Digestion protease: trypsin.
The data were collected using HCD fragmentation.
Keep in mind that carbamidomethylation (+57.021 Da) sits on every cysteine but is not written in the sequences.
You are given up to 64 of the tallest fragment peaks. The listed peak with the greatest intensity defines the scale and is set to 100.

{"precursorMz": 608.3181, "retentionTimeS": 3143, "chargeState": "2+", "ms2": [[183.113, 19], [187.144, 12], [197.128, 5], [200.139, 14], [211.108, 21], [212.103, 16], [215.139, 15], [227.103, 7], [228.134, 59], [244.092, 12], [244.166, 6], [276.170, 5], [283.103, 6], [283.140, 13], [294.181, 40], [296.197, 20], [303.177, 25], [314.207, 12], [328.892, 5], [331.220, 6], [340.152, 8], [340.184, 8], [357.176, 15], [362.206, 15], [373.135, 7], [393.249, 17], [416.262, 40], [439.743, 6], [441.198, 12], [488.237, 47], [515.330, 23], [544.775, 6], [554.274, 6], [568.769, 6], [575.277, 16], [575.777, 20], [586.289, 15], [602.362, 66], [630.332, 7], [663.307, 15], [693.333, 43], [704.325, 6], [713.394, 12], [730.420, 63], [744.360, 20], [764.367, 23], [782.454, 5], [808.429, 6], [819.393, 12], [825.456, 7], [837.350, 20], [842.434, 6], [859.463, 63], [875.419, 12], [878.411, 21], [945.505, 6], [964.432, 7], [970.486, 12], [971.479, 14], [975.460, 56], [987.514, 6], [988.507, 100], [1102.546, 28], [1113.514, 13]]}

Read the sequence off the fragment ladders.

The precursor has m/z 608.3181 and charge 2+, which gives a neutral mass of 1214.622 Da.

Series: y; read from: C-terminus; start: water plus a proton (19.018):
y2 303.177: +284.159 = a gap that may be Q + R (this step gives no order)
y3 416.262: +113.085 = L/I
y4 515.330: +99.068 = V
y5 602.362: +87.032 = S
y6 730.420: +128.058 = Q
y7 859.463: +129.043 = perhaps E
y8 988.507: +129.044 = E
y9 1102.546: +114.039 = N
Whole peptide (MH+) minus the last y ion: 113.08 = L/I

b ions: N-terminus first, starting mass one proton (1.007):
b2 228.134: +227.127 = a gap that may be A + R, or L/I + N, or Q + V (this step gives no order)
b3 357.176: +129.042 = E

Result: LNE<gap 129.043>QSVL<gap 284.159>, incomplete where a mass is shown. Read L as L or I.

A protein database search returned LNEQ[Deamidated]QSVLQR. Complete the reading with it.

129.043 Da is Q[Deamidated], whose residues add up to 129.043.
284.159 Da is QR, whose residues add up to 284.160.
The whole peptide comes to 1214.626 Da, against 1214.622 measured.

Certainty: 0.98
Peak annotations: {"a2": 200.139, "b2-NH3": 211.108, "b2": 228.134, "int. NE": 244.092, "y2": 303.177, "b3-NH3": 340.152, "b3": 357.176, "int. NEQ[Deamidated]": 373.135, "y3": 416.262, "y4": 515.330, "y5": 602.362, "y6-NH3": 713.394, "y6": 730.420, "y7-NH3": 842.434, "y7": 859.463, "y8-H2O": 970.486, "y8-NH3": 971.479, "y8": 988.507, "y9": 1102.546}